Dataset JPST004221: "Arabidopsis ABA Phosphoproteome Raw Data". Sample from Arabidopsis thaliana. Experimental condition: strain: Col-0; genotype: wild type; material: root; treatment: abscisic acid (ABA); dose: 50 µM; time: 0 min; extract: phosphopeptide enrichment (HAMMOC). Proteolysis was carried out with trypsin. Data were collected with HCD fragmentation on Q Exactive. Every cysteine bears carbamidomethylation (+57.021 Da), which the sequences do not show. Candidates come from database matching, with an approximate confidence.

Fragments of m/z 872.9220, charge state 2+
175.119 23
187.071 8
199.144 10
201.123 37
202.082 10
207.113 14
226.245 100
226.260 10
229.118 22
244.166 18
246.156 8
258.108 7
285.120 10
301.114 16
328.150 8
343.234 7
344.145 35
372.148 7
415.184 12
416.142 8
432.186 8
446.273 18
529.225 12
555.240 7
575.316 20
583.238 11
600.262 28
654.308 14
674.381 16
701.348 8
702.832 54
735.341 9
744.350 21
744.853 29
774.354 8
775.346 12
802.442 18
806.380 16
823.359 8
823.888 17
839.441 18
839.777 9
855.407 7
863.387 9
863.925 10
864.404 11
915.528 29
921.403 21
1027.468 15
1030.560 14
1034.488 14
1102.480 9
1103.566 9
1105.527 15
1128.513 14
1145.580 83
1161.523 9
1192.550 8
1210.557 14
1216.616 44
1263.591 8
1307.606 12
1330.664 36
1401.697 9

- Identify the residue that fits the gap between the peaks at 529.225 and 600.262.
  The step is 71.037; alanine (A) has residue mass 71.037 and matches it.

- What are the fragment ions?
  175.119,y1
187.071,internal DA
201.123,a2
229.118,b2
246.156,y2
301.114,internal DAN
344.145,b3
372.148,internal DANA
415.184,b4
416.142,internal NAN(deam)D
446.273,y4
529.225,b5
575.316,y5
583.238,b6-NH3
600.262,b6
674.381,y6
701.348,y13++
802.442,y7
864.404,precursor-NH3++
915.528,y8
1030.560,y9
1145.580,y10
1216.616,y11
1330.664,y12
1401.697,y13

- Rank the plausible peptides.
  DIDANAN(deam)DLQVESLAR
How sure: 99%
Lower-ranked matches: none found

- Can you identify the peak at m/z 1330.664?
  m/z 1330.664 = y12; the last 12 residues (NANDLQVESLAR), charge 1+.

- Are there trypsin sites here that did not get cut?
  No missed sites.